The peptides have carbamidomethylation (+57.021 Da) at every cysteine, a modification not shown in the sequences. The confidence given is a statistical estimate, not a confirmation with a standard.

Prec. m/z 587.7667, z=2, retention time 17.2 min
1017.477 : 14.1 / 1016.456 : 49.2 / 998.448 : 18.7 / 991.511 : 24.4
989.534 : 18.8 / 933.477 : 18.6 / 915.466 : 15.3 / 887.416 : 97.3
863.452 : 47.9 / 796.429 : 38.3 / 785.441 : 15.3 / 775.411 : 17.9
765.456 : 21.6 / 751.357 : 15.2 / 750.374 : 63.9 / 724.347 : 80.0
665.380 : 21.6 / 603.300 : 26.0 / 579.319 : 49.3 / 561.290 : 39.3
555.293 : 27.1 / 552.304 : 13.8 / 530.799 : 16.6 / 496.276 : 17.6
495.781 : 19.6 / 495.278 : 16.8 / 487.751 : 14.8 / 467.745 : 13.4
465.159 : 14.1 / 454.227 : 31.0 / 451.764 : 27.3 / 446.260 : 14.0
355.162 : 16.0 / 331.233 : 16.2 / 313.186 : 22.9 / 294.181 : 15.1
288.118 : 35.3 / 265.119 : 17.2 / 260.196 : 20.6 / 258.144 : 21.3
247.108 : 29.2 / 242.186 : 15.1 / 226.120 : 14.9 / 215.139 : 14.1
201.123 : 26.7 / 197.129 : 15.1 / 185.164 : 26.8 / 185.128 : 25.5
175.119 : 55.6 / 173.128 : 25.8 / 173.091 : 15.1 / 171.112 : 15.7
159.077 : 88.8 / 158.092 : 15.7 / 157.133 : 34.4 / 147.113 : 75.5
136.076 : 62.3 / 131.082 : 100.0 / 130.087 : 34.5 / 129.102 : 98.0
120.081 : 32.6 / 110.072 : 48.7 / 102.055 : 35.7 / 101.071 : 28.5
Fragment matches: [(147.11, "y1"), (260.20, "y2"), (331.23, "y3"), (446.26, "y4"), (561.29, "y5"), (724.35, "y6"), (887.42, "y7"), (1016.46, "y8"), (159.08, "b2"), (288.12, "b3"), (129.10, "y1-H2O"), (130.09, "y1-NH3"), (242.19, "y2-H2O"), (998.45, "y8-H2O"), (131.08, "a2"), (465.16, "internal YDDA"), (102.06, "imm. E"), (136.08, "imm. Y")]
Possible peptides: {"SAEYYDDALK": 0.99}
Mods: none | Error: -0.1 ppm | Intensity explained: 44% | Bond coverage: 8 of 9 | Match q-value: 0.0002 | Taxon: Vibrio cholerae | Precursor neutral mass: 1173.519 Da | Residues the ladder does not order: S1-A2

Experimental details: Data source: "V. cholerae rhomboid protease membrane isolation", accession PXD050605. The specimen is from Vibrio cholerae O1 biovar El Tor str. N16961. The peptides result from digestion with trypsin. Which instrument? Orbitrap Fusion Lumos.